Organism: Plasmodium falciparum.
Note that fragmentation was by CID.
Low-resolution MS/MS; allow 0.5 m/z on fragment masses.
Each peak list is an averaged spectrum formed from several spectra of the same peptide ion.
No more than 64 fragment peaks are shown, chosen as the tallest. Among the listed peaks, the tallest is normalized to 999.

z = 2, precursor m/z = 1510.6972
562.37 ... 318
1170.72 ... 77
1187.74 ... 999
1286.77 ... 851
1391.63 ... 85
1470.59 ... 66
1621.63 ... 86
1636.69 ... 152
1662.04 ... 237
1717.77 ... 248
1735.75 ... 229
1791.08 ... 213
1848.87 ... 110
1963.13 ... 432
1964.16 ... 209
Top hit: EIDTDS(ph)STEGDEFDIVLNSVVISQISK
Probability: 35%
Alternatives: EIDTDSS(ph)TEGDEFDIVLNSVVISQISK (prob. 30%); EIDT(ph)DSSTEGDEFDIVLNSVVISQISK (prob. 20%); EIDTDSST(ph)EGDEFDIVLNSVVISQISK (prob. 5%)
Explained peaks (best match):
| m/z | ion |
|---|---|
| 562.37 | y5 |
| 1170.72 | y11-NH3 |
| 1187.74 | y11 |
| 1286.77 | y12 |
| 1621.63 | b14 |
| 1636.69 | b15-H3PO4 |
| 1662.04 | y15 |
| 1735.75 | b16-H3PO4 |
| 1791.08 | y16 |
| 1848.87 | b17-H3PO4 |
| 1963.13 | y18 |
| 1964.16 | y18+i |